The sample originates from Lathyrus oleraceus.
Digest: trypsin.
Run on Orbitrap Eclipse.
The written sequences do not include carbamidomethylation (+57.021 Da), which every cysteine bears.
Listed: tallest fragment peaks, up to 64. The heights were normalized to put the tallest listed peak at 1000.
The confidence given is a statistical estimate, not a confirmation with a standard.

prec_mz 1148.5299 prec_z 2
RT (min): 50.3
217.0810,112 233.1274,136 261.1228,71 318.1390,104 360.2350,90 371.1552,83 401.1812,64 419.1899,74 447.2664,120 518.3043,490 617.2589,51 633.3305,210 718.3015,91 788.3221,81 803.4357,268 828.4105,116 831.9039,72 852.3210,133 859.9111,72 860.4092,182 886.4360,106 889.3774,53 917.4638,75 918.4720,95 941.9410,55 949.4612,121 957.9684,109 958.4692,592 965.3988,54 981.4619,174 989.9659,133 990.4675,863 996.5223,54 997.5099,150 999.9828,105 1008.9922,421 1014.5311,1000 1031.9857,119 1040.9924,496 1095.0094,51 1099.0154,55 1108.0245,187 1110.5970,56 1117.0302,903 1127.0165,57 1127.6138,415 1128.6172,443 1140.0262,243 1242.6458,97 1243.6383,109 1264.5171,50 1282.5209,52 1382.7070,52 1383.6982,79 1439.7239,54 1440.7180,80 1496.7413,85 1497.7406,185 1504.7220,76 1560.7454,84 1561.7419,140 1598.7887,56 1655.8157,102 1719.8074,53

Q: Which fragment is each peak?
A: 360.24 y3, 447.27 y4, 518.30 y5, 633.33 y6, 803.44 y8, 1014.53 y10, 1127.61 y11, 1242.65 y12, 1560.75 y16, 859.91 y18 2+, 989.97 y20 2+, 217.08 b2, 1282.52 b13, 996.52 y10-H2O, 997.51 y10-NH3, 1110.60 y11-NH3, 1382.71 y14-CH4SO, 1439.72 y15-CH4SO, 1496.74 y16-CH4SO, 957.97 y20-CH4SO 2+, 981.46 y20-NH3 2+, 1031.99 y21-NH3 2+, 617.26 b6-H2O, 718.30 b7-H2O, 1264.52 b13-H2O, 419.19 internal TPYG, 1128.62 y11 isotope, 1243.64 y12 isotope, 1440.72 y15-CH4SO isotope, 1561.74 y16 isotope

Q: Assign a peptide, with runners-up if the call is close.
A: TDTPYGTGGGM(ox)DLPNGLDASGRK
How sure: 0.99
Runners-up: -

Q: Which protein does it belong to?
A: Photosystem II 10 kDa polypeptide, chloroplastic (KIW84_010153, A0A9D5BDU1, Pisum sativum), residues 45 to 67.